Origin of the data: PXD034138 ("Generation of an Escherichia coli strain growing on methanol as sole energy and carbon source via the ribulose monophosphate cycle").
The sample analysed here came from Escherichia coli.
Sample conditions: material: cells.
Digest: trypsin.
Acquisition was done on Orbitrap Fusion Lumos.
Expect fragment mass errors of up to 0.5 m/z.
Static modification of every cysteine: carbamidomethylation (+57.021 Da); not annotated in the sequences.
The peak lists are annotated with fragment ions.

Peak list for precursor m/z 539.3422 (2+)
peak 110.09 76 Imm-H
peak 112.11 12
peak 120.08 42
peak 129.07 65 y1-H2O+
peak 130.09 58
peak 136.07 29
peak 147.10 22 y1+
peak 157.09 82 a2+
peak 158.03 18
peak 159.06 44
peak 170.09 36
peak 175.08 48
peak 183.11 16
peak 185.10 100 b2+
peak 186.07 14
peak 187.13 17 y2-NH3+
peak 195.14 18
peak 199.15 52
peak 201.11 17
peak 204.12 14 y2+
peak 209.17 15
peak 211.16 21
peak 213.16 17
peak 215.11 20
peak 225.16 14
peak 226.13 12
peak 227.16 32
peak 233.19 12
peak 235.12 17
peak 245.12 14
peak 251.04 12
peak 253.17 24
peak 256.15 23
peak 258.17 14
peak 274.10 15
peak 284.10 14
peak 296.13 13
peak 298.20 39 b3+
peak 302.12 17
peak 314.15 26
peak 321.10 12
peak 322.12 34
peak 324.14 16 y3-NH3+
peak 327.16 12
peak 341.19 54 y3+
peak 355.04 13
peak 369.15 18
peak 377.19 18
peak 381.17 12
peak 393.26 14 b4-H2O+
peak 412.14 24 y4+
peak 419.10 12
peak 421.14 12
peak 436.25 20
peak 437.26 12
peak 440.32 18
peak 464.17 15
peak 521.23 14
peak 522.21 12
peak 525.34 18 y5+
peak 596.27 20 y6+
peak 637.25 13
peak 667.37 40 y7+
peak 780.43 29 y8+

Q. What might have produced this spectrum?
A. ALLLAALAHGK
Confidence: confident, 99%
Alternatives: none close

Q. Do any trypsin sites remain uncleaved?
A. None were missed.

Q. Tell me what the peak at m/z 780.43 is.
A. m/z 780.43, ion y8+, the last 8 residues (LAALAHGK), charge 1+.

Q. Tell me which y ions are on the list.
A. y1, y2, y3, y4, y5, y6, y7 and y8.